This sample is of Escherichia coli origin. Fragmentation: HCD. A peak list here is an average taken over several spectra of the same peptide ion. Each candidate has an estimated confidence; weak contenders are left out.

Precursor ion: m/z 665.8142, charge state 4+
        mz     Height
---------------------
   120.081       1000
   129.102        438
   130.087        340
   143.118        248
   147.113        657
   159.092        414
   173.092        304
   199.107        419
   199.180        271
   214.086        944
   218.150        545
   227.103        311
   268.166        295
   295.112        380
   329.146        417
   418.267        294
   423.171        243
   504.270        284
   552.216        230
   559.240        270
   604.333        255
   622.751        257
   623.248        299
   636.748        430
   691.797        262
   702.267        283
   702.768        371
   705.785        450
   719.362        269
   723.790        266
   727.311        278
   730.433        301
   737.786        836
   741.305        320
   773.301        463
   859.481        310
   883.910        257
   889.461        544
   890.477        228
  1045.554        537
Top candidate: FM[Oxidation]QEAVPEGTGAMAAIIGLDDASIAK, carrying a potassium ion in place of a proton (+37.956 Da) at an undetermined site 90%
Protein match: Malonyl CoA-acyl carrier protein transacylase (fabD, P0AAI9)
Residues: 120-145
Species: Escherichia coli
Assignments: y1 (147.113), y2 (218.150), y4 (418.267), y6 (604.333), y7 (719.362), y9 (889.461), b2 (295.112), b3 (423.171), b4 (552.216), b5 (623.248), y1-18 (129.102), y1-17 (130.087), int AVP (268.166), int QEA (329.146), imm(F) (120.081), y9 13C (890.477)